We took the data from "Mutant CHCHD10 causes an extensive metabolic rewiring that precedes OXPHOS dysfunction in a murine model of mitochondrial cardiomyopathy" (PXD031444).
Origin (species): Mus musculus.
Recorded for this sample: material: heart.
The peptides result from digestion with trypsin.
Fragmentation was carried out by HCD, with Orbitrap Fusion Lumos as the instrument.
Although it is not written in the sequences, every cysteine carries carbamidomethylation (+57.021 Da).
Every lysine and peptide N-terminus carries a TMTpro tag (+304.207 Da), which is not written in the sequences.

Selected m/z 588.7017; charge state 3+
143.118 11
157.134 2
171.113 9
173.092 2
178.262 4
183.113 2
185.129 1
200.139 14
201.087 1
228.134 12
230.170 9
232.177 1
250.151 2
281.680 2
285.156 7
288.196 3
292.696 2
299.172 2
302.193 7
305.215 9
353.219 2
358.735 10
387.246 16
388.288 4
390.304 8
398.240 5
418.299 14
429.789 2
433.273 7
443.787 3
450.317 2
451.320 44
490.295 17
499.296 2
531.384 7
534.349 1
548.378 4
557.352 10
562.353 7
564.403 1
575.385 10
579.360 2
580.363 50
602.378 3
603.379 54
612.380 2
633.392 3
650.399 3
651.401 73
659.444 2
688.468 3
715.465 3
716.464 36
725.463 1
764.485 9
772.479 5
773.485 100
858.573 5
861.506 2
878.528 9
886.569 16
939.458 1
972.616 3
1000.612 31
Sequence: QGLLGINIAEK [secure]
Formula: C67[13C]14H140N16[15N]4O22 | Theoretical neutral mass: 1763.0802 Da | Cleavages seen: 10 of 10 | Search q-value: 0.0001 | Species: Mus musculus | Neutral mass: 1763.083 Da | Order not fixed by the main ion series: none
Fragment assignments:
| m/z | ion |
|---|---|
| 451.320 | y1+ |
| 580.363 | y2+ |
| 651.401 | y3+ |
| 764.485 | y4+ |
| 878.528 | y5+ |
| 433.273 | b1+ |
| 490.295 | b2+ |
| 603.379 | b3+ |
| 716.464 | b4+ |
| 773.485 | b5+ |
| 886.569 | b6+ |
| 1000.612 | b7+ |
| 562.353 | y2-H2O+ |
| 281.680 | y2-H2O++ |
| 633.392 | y3-H2O+ |
| 861.506 | y5-NH3+ |
| 575.385 | a3+ |
| 688.468 | a4+ |
| 858.573 | a6+ |
| 972.616 | a7+ |
| 143.118 | GL-CO internal |
| 157.134 | IA-CO internal |
| 171.113 | GL internal |
| 173.092 | AE-CO internal |
| 185.129 | IA internal |
| 200.139 | IN-CO internal |
| 201.087 | AE internal |
| 228.134 | IN internal |
| 285.156 | GIN internal |
| 299.172 | NIA internal |
| 398.240 | LGIN internal |
| 305.215 | cleaved tag |